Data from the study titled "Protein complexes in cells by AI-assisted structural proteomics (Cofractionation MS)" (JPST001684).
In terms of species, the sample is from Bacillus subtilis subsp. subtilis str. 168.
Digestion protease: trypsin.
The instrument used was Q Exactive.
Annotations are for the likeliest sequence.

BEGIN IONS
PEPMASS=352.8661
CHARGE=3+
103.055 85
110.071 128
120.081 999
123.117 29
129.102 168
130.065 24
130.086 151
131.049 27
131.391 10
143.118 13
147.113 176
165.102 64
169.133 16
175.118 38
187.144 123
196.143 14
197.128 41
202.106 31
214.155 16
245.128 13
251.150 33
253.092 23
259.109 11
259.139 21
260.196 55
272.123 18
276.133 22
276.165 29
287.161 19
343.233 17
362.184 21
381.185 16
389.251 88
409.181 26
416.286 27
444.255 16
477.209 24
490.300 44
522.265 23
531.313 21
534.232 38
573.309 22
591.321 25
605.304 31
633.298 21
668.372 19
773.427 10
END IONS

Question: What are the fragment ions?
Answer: immonium F 120.081, y1 147.113, y1-H2O 129.102, y1-NH3 130.086, immonium H 110.071, y2 260.196, LH internal 251.150, y4 416.286, HDGV internal 409.181, HD internal 253.092, b2 276.133, y5 531.313, y6 668.372, DGV internal 272.123, b2-NH3 259.109

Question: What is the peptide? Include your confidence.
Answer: {"FQLHDGVLK": "almost certain"}

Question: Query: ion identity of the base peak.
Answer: The signal at m/z 120.081 is annotated immonium F: the immonium ion of phenylalanine.

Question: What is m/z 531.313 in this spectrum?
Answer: m/z: 531.313 | Ion: y5 | Description: the last 5 residues (DGVLK), charge 1+